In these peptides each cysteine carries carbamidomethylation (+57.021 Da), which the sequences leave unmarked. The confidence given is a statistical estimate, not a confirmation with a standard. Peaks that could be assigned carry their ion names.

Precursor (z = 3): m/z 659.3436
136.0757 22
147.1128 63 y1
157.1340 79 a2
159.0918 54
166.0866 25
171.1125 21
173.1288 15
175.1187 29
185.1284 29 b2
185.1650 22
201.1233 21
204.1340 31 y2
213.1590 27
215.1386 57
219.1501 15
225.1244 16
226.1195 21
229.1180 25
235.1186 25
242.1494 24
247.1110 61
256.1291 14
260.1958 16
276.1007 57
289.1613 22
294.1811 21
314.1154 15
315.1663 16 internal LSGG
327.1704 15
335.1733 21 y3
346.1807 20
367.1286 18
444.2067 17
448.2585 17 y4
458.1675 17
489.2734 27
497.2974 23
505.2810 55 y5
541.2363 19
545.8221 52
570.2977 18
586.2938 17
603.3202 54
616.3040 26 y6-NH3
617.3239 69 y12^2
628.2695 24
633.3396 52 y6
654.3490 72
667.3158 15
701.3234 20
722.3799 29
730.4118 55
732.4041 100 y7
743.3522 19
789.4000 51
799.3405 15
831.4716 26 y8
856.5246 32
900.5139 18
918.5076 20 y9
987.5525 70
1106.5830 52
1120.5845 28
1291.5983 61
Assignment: ALSGGGGSGVLDSSVVQGLMGK, probability 99%
PTMs: none; Formula: C82H142N24O30S; Calculated mass: 1975.0044 Da; Mass error: +2.3 ppm; Bonds covered: 11 of 21; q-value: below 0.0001; Source protein: Laminin subunit gamma-2 (Lamc2, G5E874); Protein positions: 799-820; Neutral mass: 1975.009 Da

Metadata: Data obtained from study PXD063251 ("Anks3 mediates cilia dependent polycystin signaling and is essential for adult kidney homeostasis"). Source organism: Mus musculus. Recorded for this sample: strain: Pkd1 flox/flox; Pax8rtTA; TetOCre; material: primary kidney cell culture; extract: anti-Anks3 immunoprecipitate, 75 kDa gel band. Protease: trypsin. The data come from Q Exactive Plus.